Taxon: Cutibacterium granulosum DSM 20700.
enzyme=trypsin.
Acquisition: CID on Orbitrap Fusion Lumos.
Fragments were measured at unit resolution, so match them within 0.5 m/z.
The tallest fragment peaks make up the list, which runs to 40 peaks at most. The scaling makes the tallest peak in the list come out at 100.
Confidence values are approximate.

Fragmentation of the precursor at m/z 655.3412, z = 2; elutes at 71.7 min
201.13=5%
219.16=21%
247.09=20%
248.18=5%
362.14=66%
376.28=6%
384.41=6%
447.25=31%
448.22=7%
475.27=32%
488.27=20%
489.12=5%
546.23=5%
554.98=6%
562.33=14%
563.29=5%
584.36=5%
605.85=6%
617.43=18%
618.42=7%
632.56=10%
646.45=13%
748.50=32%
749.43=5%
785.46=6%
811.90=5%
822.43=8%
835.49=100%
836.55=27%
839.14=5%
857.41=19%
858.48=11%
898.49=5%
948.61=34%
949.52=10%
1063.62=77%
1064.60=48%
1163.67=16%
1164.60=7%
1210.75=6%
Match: VFDISMEDLLK [99%]
Chemical formula: C59H96N12O19S | Calculated mass: 1308.6635 Da | Error: +3.3 ppm | Explained intensity: 86% | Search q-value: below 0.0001
Assigned peaks:
mz,ion
488.27,y_4+
617.43,y_5+ +E
748.50,y_6+ +M
835.49,y_7+ +S
948.61,y_8+ +I
1063.62,y_9+ +D
1210.75,y_10+ +F
605.85,y_10++
247.09,b_2+ +VF
362.14,b_3+ +D
475.27,b_4+ +I
562.33,b_5+ +S
822.43,b_7+ +ME
1163.67,b_10+ +DLL
219.16,a_2+
447.25,a_4+
646.45,precursor-H2O++
489.12,y_4+ 13C
563.29,b_5+ 13C
618.42,y_5+ 13C
749.43,y_6+ 13C
836.55,y_7+ 13C
949.52,y_8+ 13C
1064.60,y_9+ 13C
1164.60,b_10+ 13C